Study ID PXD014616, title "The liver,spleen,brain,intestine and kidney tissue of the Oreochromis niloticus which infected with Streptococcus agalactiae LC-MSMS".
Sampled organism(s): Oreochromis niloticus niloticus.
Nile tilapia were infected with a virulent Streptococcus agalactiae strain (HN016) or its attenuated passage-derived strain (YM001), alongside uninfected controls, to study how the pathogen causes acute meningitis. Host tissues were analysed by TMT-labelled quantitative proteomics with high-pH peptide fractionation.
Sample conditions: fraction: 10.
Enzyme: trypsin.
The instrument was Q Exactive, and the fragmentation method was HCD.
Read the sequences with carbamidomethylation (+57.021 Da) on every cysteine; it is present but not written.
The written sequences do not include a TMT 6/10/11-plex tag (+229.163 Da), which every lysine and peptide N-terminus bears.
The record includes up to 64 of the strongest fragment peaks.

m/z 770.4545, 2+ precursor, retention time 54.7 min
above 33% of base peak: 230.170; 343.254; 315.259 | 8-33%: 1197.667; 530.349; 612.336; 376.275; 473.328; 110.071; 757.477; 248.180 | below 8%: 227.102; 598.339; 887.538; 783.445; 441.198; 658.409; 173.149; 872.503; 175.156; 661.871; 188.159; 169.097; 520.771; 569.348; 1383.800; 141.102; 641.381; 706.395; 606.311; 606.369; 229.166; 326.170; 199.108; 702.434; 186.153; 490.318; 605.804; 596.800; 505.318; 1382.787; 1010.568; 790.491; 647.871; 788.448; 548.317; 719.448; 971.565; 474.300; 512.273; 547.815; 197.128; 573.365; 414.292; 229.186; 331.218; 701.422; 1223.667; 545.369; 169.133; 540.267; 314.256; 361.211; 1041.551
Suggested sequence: IPEVDVQGPK
Confidence in the match: strong, 90%
Molecular formula: C64[13C]8H120N14[15N]2O20
Calculated monoisotopic mass: 1538.9074 Da
Taxon: Oreochromis niloticus
Residues the ladder does not order: P2-E3
Explained peaks: 230.170 [whole tag]; 315.259 [a1]; 326.170 [int PEV]; 343.254 [b1]; 376.275 [y1]; 441.198 [int PEVD]; 473.328 [y2]; 530.349 [y3]; 540.267 [int PEVDV]; 569.348 [b3]; 641.381 [y4-NH3]; 658.409 [y4]; 757.477 [y5]; 783.445 [b5]; 872.503 [y6]; 971.565 [y7]; 1010.568 [b7]; 1197.667 [y9]